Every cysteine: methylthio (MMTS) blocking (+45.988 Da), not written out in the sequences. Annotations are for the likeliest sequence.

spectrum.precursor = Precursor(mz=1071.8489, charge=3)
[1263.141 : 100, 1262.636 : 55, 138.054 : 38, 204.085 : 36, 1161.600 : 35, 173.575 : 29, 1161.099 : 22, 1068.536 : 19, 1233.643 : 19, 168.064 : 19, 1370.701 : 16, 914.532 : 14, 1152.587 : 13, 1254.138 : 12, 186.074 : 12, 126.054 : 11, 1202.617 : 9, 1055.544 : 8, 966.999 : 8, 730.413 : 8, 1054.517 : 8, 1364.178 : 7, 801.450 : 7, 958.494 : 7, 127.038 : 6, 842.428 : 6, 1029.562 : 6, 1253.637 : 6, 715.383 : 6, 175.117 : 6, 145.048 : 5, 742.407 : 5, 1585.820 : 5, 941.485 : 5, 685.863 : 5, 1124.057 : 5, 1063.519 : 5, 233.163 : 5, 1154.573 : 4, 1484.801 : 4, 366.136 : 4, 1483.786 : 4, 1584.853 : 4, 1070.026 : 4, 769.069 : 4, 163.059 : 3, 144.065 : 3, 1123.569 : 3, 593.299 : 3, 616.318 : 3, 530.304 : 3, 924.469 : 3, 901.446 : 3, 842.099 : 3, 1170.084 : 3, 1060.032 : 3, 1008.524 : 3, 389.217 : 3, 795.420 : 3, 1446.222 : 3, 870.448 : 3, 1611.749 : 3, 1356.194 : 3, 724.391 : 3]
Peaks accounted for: 175.117 y1 | 530.304 y4 | 730.413 y6 | 801.450 y7 | 914.532 y8 | 1029.562 y9 | 1233.643 y11 | 1370.701 y12 | 685.863 y12++ | 1483.786 y13 | 742.407 y13++ | 1584.853 y14 | 966.999 y17++ | 389.217 b3 | 958.494 y17-NH3++ | 233.163 a2 | 138.054 oxonium HexNAc fragment | 144.065 oxonium HexNAc fragment | 168.064 oxonium HexNAc-2H2O | 186.074 oxonium HexNAc-H2O | 204.085 oxonium HexNAc | 366.136 oxonium HexHexNAc | 842.099 Y1+++ | 1161.099 Y0++ | 1262.636 Y1++ | 1364.178 Y2++ | 842.428 Y1+++ isotope | 1161.600 Y0++ isotope | 1263.141 Y1++ isotope | 1484.801 y13 isotope
Candidate sequences:
  LFQPN(HexNAc2Hex3)HTIHGFDLASINIQR (strong)
Modifications: an N-glycan of composition HexNAc2Hex3 on N5; Molecular formula: C139H217N33O54; Theoretical neutral mass: 3212.5249 Da; Share of listed intensity explained: 69%; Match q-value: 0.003; Protein: Lactoperoxidase (Lpo, Q5SW46); Residues: 536-555; Species: Mus musculus; Order not fixed by the main ion series: L1-Q3, P4-H6, G10-F11, S15-I16, N17-Q19

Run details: The sample was taken from Mus musculus. Conditions of this sample: material: lacrimal gland; strain: NOR/LtJ (NOD-derived); health: Sjögren's disease model (dry eye); time: 38 weeks of age; extract: urea lysate, S-Trap tryptic digest. Enzymatic digestion was performed using trypsin. Acquisition: HCD on Orbitrap Fusion ETD.